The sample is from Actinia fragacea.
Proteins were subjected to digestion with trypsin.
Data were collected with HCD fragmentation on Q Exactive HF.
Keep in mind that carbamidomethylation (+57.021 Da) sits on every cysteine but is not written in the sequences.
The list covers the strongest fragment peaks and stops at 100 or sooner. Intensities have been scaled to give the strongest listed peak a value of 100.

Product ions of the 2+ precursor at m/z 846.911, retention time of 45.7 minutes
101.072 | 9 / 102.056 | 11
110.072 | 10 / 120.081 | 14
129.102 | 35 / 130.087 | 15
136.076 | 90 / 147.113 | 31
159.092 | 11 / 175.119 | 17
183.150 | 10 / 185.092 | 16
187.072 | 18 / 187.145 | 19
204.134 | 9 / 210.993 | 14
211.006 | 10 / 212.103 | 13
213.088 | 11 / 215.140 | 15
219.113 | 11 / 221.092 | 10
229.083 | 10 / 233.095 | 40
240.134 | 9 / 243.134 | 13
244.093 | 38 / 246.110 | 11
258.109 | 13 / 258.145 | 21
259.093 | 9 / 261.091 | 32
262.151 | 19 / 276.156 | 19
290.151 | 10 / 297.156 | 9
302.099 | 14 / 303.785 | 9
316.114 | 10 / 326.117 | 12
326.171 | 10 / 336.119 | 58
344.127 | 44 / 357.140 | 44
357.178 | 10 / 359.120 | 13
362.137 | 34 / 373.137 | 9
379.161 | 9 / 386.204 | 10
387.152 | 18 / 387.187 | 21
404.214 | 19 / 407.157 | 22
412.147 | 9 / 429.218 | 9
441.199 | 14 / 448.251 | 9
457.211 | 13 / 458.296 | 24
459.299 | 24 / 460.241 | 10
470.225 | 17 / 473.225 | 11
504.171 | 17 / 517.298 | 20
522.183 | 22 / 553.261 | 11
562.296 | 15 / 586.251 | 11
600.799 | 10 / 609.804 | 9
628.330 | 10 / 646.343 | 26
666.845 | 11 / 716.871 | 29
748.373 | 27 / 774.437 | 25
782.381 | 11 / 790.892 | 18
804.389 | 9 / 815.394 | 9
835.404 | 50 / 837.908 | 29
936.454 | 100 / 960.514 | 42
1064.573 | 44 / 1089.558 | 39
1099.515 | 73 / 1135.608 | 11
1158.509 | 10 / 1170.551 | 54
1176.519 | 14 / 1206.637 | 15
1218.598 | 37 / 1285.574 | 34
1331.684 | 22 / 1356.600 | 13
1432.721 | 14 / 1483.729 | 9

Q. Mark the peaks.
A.
101.07: imm(Q)
102.06: a1
129.10: y1-H2O
130.09: y1-NH3
147.11: y1
159.09: imm(W)
233.10: a2
258.15: y2-H2O
261.09: b2
276.16: y2
344.13: b3-H2O
362.14: b3
386.20: y3-H2O
387.19: y3-NH3
404.21: y3
457.21: b4-H2O
473.23: int TLEE
517.30: y4
586.25: b5-H2O
600.80: y9-H2O++
609.80: y9++
628.33: y5-H2O
646.34: y5
716.87: y11++
774.44: y6
782.38: y12++
837.91: prec-H2O++
960.51: y7
1089.56: y8
1158.51: b9-H2O
1176.52: b9
1218.60: y9
1331.68: y10
1432.72: y11

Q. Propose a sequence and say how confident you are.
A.
1) EMTLEEWKEIQEK (confidence 99%)

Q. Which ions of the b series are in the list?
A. b2, b3 and b9.